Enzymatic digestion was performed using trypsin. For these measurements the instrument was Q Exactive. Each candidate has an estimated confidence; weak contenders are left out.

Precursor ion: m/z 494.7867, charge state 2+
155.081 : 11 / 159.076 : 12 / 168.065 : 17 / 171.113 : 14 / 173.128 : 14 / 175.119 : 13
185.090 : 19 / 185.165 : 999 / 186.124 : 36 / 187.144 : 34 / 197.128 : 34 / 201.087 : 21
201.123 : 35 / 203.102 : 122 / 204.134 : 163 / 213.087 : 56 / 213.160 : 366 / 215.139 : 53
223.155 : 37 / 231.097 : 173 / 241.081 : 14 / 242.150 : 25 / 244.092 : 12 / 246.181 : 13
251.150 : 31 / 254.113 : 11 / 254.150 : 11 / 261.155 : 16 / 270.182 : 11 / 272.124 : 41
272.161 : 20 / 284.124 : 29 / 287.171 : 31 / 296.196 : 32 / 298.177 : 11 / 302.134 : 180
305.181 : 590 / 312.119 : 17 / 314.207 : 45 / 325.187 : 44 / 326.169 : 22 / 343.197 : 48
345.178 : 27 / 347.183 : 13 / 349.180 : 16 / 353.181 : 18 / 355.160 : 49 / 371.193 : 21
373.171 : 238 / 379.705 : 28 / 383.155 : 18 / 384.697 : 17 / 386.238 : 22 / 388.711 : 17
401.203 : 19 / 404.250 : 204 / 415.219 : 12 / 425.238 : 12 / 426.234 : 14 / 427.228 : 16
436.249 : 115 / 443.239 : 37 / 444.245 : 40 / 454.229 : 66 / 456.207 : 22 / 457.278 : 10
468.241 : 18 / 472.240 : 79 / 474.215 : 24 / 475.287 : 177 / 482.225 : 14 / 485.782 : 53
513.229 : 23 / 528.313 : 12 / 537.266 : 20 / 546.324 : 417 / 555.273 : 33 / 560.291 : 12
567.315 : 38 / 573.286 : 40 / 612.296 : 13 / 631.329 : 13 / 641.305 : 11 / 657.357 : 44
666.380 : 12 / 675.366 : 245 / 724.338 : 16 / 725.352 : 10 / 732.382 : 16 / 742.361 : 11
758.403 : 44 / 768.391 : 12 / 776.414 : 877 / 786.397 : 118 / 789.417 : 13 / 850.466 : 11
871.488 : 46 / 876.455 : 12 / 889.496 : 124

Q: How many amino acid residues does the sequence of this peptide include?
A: A total of 10 residues.

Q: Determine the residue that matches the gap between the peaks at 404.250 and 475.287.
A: It works out to 71.037, which fits alanine (A) (residue mass 71.037).

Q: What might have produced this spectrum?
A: VLTEAAVTGK
P(correct): 99%

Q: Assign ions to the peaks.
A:
- internal TG, 159.076
- internal AV, 171.113
- internal VT-CO, 173.128
- a2, 185.165
- y2-H2O, 186.124
- internal LT-CO, 187.144
- internal LT-H2O, 197.128
- internal EA, 201.087
- internal VT, 201.123
- internal TE-CO, 203.102
- y2, 204.134
- internal TE-H2O, 213.087
- b2, 213.160
- internal LT, 215.139
- internal TE, 231.097
- internal AAV, 242.150
- internal EAA-H2O, 254.113
- internal AVT-H2O, 254.150
- internal EAA, 272.124
- internal AVT, 272.161
- internal TEA-H2O, 284.124
- y3-H2O, 287.171
- b3-H2O, 296.196
- internal TEA, 302.134
- y3, 305.181
- b3, 314.207
- internal AAVT, 343.197
- internal EAAV, 371.193
- internal TEAA, 373.171
- y8-H2O 2+, 379.705
- y4-H2O, 386.238
- y8 2+, 388.711
- y4, 404.250
- internal LTEA, 415.219
- b4-H2O, 425.238
- y9-H2O 2+, 436.249
- y5-H2O, 457.278
- y5, 475.287
- parent-H2O 2+, 485.782
- y6-H2O, 528.313
- y6, 546.324
- b6-H2O, 567.315
- y7-H2O, 657.357
- b7-H2O, 666.380
- y7, 675.366
- y8-H2O, 758.403
- y8, 776.414
- y9-H2O, 871.488
- y9, 889.496

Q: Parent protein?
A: DNA-directed RNA polymerase subunit beta' (rpoC, Q9HWC9), residues 1331 to 1340.